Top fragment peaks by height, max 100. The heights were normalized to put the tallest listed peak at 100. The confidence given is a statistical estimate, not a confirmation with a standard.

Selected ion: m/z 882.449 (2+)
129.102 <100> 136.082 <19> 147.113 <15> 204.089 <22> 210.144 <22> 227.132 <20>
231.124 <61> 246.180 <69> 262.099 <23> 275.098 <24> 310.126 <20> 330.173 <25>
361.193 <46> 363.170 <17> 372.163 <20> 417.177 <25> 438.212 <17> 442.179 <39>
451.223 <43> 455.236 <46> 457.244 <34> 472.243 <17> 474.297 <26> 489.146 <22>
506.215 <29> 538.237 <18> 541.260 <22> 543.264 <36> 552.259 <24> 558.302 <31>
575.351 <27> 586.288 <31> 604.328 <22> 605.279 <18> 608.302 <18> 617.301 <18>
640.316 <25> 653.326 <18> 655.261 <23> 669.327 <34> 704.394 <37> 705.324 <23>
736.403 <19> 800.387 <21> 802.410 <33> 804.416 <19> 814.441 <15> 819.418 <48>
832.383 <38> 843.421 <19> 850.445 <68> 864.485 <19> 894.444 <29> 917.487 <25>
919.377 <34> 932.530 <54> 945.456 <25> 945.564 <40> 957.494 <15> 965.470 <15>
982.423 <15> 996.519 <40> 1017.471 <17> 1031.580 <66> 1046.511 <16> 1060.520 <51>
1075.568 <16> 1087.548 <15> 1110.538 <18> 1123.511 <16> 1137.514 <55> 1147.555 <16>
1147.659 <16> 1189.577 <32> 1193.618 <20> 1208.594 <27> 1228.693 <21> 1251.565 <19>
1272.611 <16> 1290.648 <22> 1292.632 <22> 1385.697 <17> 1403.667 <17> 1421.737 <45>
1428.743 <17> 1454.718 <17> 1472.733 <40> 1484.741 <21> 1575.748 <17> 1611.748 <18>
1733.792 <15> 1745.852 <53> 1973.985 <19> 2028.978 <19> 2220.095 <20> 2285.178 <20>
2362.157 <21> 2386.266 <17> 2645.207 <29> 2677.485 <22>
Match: KVDENM[Oxidation]VIDETLDVK
P(correct): 0.99
Formula: C74H126N18O29S
Cleavages seen: 12 of 14
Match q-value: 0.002
From protein: Amyloid beta precursor like protein 2 (APLP2, Q06481)
Order not fixed by the main ion series: K1-D3
Fragment matches: 129.102 [y1-H2O] | 246.180 [y2] | 850.445 [parent-CH4SO²⁺] | 1031.580 [y9] | 932.530 [y8] | 1060.520 [b9] | 819.418 [y7] | 455.236 [b4-NH3] | 1421.737 [y12] | 996.519 [b9-CH4SO] | 1472.733 [y13-CH4SO] | 832.383 [b7] | 704.394 [y6] | 669.327 [b6-CH4SO] | 802.410 [y7-NH3] | 1189.577 [b10] | 586.288 [b5] | 558.302 [y5-NH3] | 575.351 [y5] | 474.297 [y4] | 330.173 [internal-TLD] | 945.456 [b8] | 917.487 [a8] | 1292.632 [y11] | 1290.648 [b11] | 800.387 [b14-H2O²⁺] | 472.243 [b4] | 1454.718 [b13-CH4SO] | 1403.667 [b12] | 1385.697 [b12-H2O] | 1272.611 [b11-H2O] | 147.113 [y1]

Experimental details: Sample species: Homo sapiens. Sample conditions: run type: fraction series; strain: IHW09063; material: HLA-homozygous B lymphoblastoid cells; medium: RPMI with 15% fetal bovine serum and sodium pyruvate; extract: HLA-DQ-bound peptides (SPVL3 antibody affinity eluate); fraction: RP-HPLC fraction 22. No protease step here; the peptides were measured undigested. Acquired on TripleTOF 5600.